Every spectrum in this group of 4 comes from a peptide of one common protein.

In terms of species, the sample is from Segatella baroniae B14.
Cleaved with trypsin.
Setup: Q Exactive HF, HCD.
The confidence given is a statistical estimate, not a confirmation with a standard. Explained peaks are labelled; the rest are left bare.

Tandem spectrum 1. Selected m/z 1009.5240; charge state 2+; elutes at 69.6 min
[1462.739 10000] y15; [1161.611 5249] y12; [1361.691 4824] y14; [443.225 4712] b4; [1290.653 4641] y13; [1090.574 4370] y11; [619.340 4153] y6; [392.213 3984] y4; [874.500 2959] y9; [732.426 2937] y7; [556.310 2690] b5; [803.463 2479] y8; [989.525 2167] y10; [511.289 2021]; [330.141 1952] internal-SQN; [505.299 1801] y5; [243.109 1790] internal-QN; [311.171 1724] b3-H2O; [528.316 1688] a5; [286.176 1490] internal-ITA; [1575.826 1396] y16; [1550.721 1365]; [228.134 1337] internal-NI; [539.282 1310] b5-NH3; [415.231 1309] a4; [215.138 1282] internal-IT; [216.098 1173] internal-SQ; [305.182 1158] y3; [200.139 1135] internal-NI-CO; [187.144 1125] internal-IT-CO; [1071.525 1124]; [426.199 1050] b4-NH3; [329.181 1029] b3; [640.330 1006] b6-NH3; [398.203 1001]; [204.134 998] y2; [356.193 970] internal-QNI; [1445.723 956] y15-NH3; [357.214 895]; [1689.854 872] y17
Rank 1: LSQNITAEATDAALNISTGK
Confidence: 0.99

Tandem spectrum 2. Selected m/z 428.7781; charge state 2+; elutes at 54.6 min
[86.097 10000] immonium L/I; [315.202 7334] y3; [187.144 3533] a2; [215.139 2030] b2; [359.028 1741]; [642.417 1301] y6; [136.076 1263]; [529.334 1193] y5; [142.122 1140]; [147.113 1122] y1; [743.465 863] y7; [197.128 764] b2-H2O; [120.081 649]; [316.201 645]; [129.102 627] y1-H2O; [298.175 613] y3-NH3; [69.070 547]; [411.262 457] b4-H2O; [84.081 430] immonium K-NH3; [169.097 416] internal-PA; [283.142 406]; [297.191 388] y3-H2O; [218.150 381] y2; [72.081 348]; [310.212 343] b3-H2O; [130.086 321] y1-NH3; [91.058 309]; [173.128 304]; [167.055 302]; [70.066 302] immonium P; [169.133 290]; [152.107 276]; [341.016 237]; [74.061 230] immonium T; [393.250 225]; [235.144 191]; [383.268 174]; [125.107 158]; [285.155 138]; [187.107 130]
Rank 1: ITITIPAK
Confidence: 0.99

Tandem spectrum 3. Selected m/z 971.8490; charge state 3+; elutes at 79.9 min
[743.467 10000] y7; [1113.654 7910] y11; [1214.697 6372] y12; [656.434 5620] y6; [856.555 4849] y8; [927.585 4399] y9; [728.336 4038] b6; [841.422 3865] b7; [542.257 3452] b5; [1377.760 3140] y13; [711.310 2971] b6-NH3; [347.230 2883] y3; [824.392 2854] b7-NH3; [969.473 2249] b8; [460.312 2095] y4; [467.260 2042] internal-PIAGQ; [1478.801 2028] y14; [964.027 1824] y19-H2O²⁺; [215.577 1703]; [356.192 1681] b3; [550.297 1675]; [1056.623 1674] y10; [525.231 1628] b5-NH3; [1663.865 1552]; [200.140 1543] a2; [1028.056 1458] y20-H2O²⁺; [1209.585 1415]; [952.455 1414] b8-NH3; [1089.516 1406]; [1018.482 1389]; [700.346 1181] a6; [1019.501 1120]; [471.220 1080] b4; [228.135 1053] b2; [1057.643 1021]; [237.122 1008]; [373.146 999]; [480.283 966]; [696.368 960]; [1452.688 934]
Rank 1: NLQDAWIQPIAGQTYTGEAISPVITVK
Confidence: 0.99

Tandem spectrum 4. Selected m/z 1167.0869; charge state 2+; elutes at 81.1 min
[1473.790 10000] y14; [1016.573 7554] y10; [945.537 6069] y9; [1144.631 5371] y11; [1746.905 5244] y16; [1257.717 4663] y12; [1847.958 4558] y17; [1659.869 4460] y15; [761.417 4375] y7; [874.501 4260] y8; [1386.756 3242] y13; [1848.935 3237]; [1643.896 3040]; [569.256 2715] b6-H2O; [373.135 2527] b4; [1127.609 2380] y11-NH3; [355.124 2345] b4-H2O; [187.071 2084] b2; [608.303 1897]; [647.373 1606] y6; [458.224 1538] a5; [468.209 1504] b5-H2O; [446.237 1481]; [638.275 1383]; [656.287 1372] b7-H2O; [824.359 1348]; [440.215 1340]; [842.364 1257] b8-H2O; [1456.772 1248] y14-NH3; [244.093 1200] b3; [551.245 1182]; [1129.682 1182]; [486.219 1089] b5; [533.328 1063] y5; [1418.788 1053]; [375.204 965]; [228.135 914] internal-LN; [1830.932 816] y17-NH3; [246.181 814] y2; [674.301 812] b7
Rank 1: EGGEITSWSELQAALNNSSIVK
Confidence: 0.99

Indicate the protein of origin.
Uncharacterized protein (PBR_0402, D8DUC9).

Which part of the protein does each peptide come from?
NLQDAWIQPIAGQTYTGEAISPVITVK (81-107), EGGEITSWSELQAALNNSSIVK (269-290), LSQNITAEATDAALNISTGK (291-310), ITITIPAK (541-548).

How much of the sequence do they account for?
The peptides cover 77 of the 734 residues, i.e. 10%.